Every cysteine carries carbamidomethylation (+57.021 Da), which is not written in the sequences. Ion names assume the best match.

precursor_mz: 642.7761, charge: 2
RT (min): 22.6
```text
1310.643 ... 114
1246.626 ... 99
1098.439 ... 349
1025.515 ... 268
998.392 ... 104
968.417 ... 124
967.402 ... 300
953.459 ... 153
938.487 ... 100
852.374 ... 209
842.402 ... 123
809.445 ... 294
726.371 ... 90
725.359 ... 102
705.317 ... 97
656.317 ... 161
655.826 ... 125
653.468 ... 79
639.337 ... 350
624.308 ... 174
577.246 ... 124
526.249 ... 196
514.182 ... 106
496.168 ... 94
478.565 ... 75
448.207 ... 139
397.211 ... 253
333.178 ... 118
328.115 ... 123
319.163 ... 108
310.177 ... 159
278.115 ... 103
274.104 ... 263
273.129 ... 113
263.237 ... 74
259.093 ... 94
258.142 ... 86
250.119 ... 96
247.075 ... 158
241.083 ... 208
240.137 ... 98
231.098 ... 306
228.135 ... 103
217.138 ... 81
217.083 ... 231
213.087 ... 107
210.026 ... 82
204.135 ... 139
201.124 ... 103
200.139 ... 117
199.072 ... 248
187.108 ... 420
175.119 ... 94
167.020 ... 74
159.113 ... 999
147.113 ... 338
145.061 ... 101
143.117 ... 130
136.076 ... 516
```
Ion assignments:
y1 147.11
a2 159.11
b2 187.11
y2 204.14
y3 319.16
y4 448.21
y5 577.25
y6 705.32
y7 852.37
y8 967.40
y9 1098.44
Putative peptide: SVMDFQEEDGK
Match confidence: near certain, 99%
Modified residues: none; Chemical formula: C53H81N13O22S; Matched intensity: 31%; Cleavages seen: 9 of 10

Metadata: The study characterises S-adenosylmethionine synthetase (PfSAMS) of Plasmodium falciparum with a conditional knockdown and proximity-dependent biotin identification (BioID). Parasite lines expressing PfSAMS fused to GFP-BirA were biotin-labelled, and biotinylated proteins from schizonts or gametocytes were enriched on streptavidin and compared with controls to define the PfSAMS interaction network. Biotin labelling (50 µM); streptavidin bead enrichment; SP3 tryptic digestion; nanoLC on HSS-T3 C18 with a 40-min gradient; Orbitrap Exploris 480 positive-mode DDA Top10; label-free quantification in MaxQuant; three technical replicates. Sample details: organism: Plasmodium falciparum; strain: NF54; extract: streptavidin pull-down of biotinylated proteins; method: nanoLC-MS/MS Orbitrap Exploris 480 DDA positive mode. Proteins were cut into peptides with trypsin. Fragmentation by HCD.